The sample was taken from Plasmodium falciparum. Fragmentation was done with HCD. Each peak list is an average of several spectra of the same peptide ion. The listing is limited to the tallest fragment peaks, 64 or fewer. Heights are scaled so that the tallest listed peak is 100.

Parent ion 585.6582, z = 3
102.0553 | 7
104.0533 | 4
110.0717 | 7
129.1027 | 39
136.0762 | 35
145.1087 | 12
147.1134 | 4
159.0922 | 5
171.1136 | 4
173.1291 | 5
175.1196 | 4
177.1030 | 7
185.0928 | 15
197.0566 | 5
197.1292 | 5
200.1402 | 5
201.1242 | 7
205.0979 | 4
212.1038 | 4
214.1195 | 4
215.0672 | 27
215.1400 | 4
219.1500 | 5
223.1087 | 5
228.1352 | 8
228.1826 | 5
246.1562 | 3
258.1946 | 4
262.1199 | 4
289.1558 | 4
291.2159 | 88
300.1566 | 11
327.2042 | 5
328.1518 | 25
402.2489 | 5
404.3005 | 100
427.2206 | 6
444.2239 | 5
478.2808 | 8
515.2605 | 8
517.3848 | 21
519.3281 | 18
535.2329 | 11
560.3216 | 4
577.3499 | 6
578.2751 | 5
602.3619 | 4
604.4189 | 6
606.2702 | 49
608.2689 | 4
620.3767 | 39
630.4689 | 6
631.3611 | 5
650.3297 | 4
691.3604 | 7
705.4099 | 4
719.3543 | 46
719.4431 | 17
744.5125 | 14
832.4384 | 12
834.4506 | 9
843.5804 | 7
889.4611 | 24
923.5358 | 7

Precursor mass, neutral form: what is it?
Subtract 1.00728 from the m/z and multiply the result by 3: 1753.953 Da.

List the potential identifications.
  [+144.1021]-TEC[+57.0215]ALLGFVTDLK[+144.1021], probability 99%

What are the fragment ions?
291.2159 -> y_1; 404.3005 -> y_2; 519.3281 -> y_3; 620.3767 -> y_4; 719.4431 -> y_5; 923.5358 -> y_7; 246.1562 -> b_1; 535.2329 -> b_3; 606.2702 -> b_4; 719.3543 -> b_5; 832.4384 -> b_6; 889.4611 -> b_7; 602.3619 -> y_4-H2O; 578.2751 -> a_4; 691.3604 -> a_5; 171.1136 -> LG internal; 173.1291 -> VT-CO internal; 177.1030 -> GF-CO internal; 201.1242 -> VT internal; 205.0979 -> GF internal; 102.0553 -> imm E; 145.1087 -> cleaved tag

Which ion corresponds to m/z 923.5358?
It is y_7 at m/z 923.5358: the last 7 residues (GFVTDLK), charge 1+.

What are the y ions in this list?
y1, y2, y3, y4, y5 and y7.